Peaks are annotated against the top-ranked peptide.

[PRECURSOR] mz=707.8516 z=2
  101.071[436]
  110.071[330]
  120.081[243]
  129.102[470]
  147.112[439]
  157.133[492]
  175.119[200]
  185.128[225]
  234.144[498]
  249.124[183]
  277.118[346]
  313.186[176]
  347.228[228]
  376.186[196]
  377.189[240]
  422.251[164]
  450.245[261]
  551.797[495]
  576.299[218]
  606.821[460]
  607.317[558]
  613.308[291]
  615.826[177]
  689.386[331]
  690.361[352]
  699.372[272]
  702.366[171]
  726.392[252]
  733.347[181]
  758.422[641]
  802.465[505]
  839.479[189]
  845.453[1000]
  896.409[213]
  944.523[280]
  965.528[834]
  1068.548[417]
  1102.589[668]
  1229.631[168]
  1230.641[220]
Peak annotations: 175.119: y1, 758.422: y6, 845.453: y7, 944.523: y8, 1229.631: y12
Best hit: ANGGGNVSPMILER (90%)
Precursor error: -10.5 ppm | Bonds covered: 5 of 13 | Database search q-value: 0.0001 | Order not fixed by the main ion series: A1-N2, G3-N6, P9-E13
Probably mixed in: AIQHYLLNDLSK/2 at m/z 707.89, with 147.112: y1, 185.128: b2, 234.144: y2, 313.186: b3, 347.228: y3, 450.245: b4, 576.299: y5, 613.308: b5, 689.386: y6, 726.392: b6, 802.465: y7, 839.479: b7, 965.528: y8, 1068.548: b9, 1102.589: y9, 1230.641: y10

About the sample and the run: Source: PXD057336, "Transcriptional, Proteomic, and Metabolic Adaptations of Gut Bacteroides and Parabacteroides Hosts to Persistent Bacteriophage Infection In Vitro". The digesting enzyme was trypsin. Note that the data were acquired on Orbitrap Exploris 480 with HCD fragmentation.